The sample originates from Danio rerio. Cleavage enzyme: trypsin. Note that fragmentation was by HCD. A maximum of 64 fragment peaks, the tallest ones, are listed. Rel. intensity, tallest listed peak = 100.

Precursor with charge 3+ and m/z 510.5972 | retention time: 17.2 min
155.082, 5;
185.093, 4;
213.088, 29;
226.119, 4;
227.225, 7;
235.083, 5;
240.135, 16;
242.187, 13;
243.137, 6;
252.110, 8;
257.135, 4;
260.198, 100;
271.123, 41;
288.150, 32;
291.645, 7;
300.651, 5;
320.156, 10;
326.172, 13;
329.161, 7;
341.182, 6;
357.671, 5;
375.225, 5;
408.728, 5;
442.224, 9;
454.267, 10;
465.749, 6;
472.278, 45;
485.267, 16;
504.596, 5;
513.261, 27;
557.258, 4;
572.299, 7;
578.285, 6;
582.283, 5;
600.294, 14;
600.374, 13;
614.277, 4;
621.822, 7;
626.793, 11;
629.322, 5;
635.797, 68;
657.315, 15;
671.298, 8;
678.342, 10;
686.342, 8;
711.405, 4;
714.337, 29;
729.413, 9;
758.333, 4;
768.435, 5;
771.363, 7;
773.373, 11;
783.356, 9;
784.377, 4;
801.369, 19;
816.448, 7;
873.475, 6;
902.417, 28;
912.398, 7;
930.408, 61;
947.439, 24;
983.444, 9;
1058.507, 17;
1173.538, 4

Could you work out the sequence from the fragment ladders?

The precursor at m/z 510.5972 with charge 3+ has a neutral mass of 1528.770 Da.

y ladder, starting at 19.018 for water plus a proton, read from the C-terminus:
y2 260.198: +241.180 = possibly K + L/I
y3 375.225: +115.027 = D
y4 472.278: +97.053 = P
y5 600.374: +128.096 = K
y6 729.413: +129.039 = E
y7 816.448: +87.035 = S
y8 873.475: +57.027 = G
MH+ minus the last y ion: 656.30 = an unassigned stretch

b ions, from the N-terminus, starting at a proton (1.007):
b2 288.150: +287.143 = possibly M + R, or T + W
b4 442.224: +154.074 = possibly G + P
b5 513.261: +71.037 = A
b6 600.294: +87.033 = S
b7 657.315: +57.021 = G
b8 714.337: +57.022 = G
b9 801.369: +87.032 = S
b10 930.408: +129.039 = E
b11 1058.507: +128.099 = K

Combined: (287.143 Da)(154.074 Da)ASGGSEKPD(241.180 Da). These steps give only the mass of each gap.

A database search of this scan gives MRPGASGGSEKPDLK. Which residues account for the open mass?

287.143: MR, 287.142 by calculation
154.074: PG, 154.074 by calculation
241.180: LK, 241.179 by calculation
The peptide's calculated mass is 1528.767 Da.

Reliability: 0.99
Explained peaks: y2 260.198, y3 375.225, y4 472.278, y5 600.374, y6 729.413, y7 816.448, y7^2+ 408.728, y8 873.475, y9^2+ 465.749, y13^2+ 621.822, b2 288.150, b4 442.224, b5 513.261, b5^2+ 257.135, b6 600.294, b6^2+ 300.651, b7 657.315, b7^2+ 329.161, b8 714.337, b8^2+ 357.671, b9 801.369, b10 930.408, b11 1058.507, b12^2+ 578.285, b13^2+ 635.797, y2-18 242.187, y4-18 454.267, y6-18 711.405, b2-17 271.123, b6-18 582.283, b6-18^2+ 291.645, b7-18^2+ 320.156, b9-18 783.356, b10-18 912.398, b13-18^2+ 626.793, a5 485.267, a6 572.299, a7 629.322, a8 686.342, a9 773.373, a10 902.417, precursor-18^3+ 504.596, int PG 155.082, int PD-28 185.093, int PD 213.088, int PGA 226.119, int PDL 326.172, int KPD 341.182